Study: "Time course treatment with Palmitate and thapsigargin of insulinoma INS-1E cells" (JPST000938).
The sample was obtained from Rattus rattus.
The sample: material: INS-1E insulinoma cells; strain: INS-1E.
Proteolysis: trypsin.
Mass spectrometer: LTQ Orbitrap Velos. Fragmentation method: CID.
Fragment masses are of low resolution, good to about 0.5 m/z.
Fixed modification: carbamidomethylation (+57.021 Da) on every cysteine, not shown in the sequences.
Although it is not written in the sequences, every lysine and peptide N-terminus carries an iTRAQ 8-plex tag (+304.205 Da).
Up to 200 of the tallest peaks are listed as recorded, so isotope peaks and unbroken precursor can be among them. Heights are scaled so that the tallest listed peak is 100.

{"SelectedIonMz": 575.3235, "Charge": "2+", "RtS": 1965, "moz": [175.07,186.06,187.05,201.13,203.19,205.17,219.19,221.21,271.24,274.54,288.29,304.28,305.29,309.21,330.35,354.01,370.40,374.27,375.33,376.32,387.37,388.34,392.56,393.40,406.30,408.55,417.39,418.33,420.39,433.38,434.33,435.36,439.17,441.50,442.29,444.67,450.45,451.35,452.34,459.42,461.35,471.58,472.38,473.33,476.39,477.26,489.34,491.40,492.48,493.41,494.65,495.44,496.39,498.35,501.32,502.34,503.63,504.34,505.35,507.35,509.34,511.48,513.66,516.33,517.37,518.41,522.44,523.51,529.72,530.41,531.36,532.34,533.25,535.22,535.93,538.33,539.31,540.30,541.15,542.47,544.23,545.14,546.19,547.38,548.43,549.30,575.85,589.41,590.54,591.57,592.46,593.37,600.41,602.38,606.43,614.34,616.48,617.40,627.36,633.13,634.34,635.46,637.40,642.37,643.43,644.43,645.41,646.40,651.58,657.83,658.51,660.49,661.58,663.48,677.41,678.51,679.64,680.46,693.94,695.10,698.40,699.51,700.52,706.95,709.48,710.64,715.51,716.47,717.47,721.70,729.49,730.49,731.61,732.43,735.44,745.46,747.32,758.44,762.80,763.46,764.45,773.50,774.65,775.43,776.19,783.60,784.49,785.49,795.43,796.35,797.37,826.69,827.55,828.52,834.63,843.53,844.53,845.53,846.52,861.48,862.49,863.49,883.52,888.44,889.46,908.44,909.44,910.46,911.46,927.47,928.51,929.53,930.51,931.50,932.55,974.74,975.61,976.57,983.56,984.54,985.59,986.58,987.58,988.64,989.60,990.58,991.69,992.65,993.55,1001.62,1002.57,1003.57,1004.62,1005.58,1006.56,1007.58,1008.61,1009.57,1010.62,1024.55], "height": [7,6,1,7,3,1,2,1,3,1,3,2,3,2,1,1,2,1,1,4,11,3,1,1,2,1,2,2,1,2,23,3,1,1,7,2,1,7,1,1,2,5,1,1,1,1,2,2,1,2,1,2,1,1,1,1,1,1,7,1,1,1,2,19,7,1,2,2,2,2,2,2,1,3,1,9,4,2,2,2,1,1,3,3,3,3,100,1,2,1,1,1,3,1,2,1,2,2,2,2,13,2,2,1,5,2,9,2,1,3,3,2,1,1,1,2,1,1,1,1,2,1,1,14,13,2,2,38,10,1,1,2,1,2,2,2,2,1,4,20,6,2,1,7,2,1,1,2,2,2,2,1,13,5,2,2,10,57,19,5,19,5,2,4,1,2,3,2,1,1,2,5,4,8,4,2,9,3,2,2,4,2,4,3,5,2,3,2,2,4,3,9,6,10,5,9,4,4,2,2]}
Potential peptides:
1) EAEEVLR, probability 0.99
Elemental formula: C42[13C]7H84N13[15N]O17
Calculated mass: 1148.6344 Da
Mass error: -1.7 ppm
Bond coverage: 6 of 6
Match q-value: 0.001
Protein: Katanin interacting protein (Katnip, F1LX85)
Location: 148-154
Observed mass: 1148.632 Da
Order not shown by the fragments: none
Peaks accounted for: y1 at 175.07; y2 at 288.29; y3 at 387.37; y4 at 516.33; y5 at 645.41; y6 at 716.47; b1 at 434.33; b2 at 505.35; b3 at 634.34; b4 at 763.46; b5 at 862.49; b6 at 975.61; b4-H2O at 745.46; b5-H2O at 844.53; a1 at 406.30; a3 at 606.43; y3 M+1 at 388.34; b1 M+1 at 435.36; y4 M+1 at 517.37; b3 M+1 at 635.46; y5 M+1 at 646.40; y6 M+1 at 717.47; b4 M+1 at 764.45; b5 M+1 at 863.49; b6 M+1 at 976.57